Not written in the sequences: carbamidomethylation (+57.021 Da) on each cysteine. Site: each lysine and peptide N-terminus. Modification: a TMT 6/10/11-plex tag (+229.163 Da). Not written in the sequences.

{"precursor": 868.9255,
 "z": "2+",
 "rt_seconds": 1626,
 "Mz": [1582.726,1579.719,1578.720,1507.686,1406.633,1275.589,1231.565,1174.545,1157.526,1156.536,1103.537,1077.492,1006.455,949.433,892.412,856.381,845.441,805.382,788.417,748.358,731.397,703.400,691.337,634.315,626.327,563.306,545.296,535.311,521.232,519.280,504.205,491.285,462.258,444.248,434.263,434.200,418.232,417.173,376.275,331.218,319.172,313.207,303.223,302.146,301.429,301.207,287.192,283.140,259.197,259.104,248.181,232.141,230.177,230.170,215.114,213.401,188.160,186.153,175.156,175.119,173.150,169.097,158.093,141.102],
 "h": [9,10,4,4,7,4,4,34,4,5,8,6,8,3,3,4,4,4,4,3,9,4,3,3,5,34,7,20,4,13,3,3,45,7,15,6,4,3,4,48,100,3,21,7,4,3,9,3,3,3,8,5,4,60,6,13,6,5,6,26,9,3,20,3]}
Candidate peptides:
* TMTPAGGSGGGLSDSGR, 99%
Formula: C66[13C]4H118N21[15N]O27S
Backbone bonds with an ion: 16 of 16
Order not shown by the fragments: none
Explained peaks:
319.172 y3
230.170 whole tag
331.218 b1
462.258 b2
563.306 b3
1174.545 y14
175.119 y1
303.223 a1
535.311 a3
158.093 y1-NH3
434.263 a2
731.397 b5
1006.455 y12
1103.537 b11
302.146 y3-NH3
1406.633 y16
545.296 b3-H2O
444.248 b2-H2O
1077.492 y13
434.200 y4
215.114 y2-NH3
232.141 y2
1156.536 y14-H2O
788.417 b6
1157.526 y14-NH3
1275.589 y15
805.382 y9
703.400 a5
521.232 y5
845.441 b7
417.173 y4-NH3
748.358 y8
141.102 int. PA-CO
169.097 int. PA
949.433 y11
691.337 y7
259.104 int. GGSG
634.315 y6
892.412 y10
283.140 int. PAGG
504.205 y5-NH3

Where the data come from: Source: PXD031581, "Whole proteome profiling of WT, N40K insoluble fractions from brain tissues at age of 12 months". Species sampled: Mus musculus. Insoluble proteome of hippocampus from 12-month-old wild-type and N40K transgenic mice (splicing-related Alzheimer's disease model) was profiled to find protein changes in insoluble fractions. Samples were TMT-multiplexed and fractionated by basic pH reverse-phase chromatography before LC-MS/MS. Recorded for this sample: run type: fraction series; material: hippocampus; time: 12 months of age; extract: RIPA-insoluble fraction (8 M urea, 2% SDS); tmt mix: wild type and N40K transgenic; fraction: 36. Proteins were proteolysed with trypsin. Recorded with HCD fragmentation (instrument: Q Exactive HF).